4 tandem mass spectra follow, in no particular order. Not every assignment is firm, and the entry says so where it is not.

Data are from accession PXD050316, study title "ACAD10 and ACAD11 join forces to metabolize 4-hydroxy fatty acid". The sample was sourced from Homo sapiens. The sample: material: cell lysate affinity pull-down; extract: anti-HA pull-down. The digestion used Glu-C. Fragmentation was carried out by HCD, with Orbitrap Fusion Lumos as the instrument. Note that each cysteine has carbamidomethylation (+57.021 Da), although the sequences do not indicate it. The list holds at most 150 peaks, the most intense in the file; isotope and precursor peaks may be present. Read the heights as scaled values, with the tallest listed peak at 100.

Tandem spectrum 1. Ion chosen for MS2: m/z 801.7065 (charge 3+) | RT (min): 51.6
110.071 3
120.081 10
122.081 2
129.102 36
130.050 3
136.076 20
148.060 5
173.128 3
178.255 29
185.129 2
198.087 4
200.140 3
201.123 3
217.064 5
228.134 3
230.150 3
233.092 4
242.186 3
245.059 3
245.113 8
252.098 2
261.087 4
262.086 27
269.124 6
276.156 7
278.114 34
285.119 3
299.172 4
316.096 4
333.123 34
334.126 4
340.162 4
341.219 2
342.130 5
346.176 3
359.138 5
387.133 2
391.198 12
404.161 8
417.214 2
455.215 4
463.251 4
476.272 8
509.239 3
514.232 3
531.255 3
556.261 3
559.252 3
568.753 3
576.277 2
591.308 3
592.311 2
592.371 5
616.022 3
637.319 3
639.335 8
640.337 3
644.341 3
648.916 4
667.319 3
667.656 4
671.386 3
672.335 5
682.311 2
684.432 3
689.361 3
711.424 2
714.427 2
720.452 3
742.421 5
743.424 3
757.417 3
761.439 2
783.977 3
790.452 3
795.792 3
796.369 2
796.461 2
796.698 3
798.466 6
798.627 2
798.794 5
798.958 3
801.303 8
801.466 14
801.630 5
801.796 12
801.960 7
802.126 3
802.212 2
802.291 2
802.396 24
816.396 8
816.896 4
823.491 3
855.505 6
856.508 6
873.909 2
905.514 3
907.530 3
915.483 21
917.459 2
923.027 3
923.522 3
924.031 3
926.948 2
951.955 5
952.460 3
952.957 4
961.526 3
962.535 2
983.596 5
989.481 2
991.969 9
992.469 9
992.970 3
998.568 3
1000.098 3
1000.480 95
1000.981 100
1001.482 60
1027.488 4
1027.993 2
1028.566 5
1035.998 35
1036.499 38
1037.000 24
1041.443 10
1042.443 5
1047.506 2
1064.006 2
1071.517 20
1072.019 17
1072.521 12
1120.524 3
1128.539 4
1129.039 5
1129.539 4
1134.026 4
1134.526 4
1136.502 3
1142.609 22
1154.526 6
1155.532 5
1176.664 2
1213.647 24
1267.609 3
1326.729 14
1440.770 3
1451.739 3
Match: GM(ox)GLSGGGRGPWGRAGMGDLLACGP, speculative, 35%; else something unlisted, fair, 65%
Precursor neutral mass: 2402.098 Da
Assignments: b21^2+i (1000.981), b21^2 (1000.480), b21^2+2i (1001.482), b22^2+i (1036.499), b22^2 (1035.998), y3 (333.123), b3 (262.086), b22^2+2i (1037.000), y22^2 (1071.517), y22^2+i (1072.019), y22^2+2i (1072.521), b21-NH3^2+i (992.469), b21-NH3^2 (991.969), y4 (404.161), b22-NH3^2 (1027.488), y3+i (334.126), b3-CH4SO (198.087), b21-NH3^2+2i (992.970), b12-H2O^2 (556.261), b22-NH3^2+i (1027.993)

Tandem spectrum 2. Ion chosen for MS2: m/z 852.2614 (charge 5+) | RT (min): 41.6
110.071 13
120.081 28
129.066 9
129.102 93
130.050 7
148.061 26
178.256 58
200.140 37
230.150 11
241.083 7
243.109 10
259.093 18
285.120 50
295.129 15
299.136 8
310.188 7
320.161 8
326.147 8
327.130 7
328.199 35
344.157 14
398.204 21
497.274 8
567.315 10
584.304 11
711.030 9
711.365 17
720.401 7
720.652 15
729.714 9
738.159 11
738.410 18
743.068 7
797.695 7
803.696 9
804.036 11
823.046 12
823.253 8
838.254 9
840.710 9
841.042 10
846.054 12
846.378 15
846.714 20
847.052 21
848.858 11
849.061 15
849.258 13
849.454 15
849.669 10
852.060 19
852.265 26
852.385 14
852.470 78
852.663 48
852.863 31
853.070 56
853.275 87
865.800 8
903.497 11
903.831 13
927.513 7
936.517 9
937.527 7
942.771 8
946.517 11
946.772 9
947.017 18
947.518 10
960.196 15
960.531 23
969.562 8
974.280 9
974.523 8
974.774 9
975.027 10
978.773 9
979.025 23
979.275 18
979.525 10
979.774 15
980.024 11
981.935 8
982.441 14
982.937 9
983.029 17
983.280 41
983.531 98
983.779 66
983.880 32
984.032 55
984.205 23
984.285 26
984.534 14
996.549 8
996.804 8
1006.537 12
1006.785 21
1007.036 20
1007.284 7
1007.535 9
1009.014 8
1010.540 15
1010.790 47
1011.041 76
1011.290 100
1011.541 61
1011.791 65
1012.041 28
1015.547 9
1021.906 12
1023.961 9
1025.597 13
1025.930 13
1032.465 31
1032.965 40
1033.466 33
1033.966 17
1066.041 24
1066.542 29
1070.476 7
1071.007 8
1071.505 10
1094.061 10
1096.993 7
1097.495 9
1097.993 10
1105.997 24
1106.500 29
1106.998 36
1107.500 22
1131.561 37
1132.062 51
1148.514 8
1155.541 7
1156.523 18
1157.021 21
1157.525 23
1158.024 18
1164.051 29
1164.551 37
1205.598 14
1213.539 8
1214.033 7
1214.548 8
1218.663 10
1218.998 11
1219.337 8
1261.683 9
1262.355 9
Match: unknown
Precursor neutral mass: 4256.271 Da

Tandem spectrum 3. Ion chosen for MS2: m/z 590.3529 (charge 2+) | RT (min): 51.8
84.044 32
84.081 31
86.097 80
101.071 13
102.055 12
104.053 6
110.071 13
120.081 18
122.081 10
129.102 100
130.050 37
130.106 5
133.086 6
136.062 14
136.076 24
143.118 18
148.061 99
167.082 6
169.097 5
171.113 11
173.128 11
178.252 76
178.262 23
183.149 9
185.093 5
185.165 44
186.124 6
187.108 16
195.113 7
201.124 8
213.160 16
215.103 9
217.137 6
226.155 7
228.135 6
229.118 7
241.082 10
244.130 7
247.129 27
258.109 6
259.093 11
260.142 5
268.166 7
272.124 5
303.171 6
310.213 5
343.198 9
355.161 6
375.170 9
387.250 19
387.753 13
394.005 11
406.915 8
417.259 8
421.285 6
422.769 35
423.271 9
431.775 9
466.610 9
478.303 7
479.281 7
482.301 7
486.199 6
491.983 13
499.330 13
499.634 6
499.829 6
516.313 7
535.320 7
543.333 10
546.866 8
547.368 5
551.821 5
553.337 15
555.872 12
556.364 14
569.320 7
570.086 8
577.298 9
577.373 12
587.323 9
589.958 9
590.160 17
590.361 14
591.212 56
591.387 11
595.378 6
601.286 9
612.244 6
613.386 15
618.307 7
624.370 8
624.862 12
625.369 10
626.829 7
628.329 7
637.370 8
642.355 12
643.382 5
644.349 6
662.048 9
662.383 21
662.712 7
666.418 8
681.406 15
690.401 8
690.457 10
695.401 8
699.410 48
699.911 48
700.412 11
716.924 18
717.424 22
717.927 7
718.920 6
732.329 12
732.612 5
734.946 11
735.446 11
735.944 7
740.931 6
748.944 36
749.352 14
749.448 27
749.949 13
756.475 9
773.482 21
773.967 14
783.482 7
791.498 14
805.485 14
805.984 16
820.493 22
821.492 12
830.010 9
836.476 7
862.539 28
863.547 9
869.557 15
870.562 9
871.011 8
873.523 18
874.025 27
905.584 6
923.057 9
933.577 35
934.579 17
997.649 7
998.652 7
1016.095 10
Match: LPGLPLVTAAVE, good, 95%
Matched intensity: 22%; Precursor neutral mass: 1178.691 Da
Assignments: y1 (148.061), L/I immonium (86.097), y1-H2O (130.050), b10 (933.577), E-H2O immonium (84.044), b9 (862.539), y2 (247.129), b10+i (934.579), internal-PLVTAA (553.337), b8 (791.498), E immonium (102.055), internal-PGLPLV (577.373), b7 (690.457), b9+i (863.547), a2 (183.149), internal-VTAA (343.198), internal-TAA (244.130), b5 (478.303), y2-H2O (229.118), internal-PLVTA (482.301), b3 (268.166), a10 (905.584), internal-PLV (310.213)

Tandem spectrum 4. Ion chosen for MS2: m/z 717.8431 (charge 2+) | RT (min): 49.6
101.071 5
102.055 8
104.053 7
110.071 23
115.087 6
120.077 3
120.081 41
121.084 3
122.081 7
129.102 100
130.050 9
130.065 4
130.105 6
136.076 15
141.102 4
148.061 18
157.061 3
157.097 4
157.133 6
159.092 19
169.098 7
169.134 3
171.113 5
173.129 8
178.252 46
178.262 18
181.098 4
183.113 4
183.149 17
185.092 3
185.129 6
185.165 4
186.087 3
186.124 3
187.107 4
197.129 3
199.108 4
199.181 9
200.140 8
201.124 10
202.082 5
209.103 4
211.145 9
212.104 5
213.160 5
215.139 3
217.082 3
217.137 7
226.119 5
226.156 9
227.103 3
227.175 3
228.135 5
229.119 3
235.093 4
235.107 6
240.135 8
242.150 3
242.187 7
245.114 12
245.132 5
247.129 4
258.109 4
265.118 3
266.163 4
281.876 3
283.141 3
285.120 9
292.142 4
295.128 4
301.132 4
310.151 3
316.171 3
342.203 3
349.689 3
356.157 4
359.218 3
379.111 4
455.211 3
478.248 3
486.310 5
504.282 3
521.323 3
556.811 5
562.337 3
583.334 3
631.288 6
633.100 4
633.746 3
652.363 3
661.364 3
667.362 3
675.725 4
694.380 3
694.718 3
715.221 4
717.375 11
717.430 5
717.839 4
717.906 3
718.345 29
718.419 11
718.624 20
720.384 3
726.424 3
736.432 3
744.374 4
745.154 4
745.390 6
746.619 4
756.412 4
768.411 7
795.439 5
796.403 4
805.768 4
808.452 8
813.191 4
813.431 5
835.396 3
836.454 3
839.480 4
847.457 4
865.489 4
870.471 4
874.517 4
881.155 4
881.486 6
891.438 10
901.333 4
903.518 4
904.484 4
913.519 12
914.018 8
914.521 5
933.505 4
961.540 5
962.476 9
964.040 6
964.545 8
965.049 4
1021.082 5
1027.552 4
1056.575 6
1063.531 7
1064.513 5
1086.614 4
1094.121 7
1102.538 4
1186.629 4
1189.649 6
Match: ANWTAFLFQAHE, firm, 98%
Matched intensity: 17%; Precursor neutral mass: 1433.672 Da
Assignments: F immonium (120.081), H immonium (110.071), W immonium (159.092), y1 (148.061), y7 (891.438), y1-H2O (130.050), y8 (962.476), y2 (285.120), E immonium (102.055), y9 (1063.531), y5 (631.288), Q immonium (101.071), y6 (744.374), y3 (356.157), b2 (186.087), F immonium+i (121.084)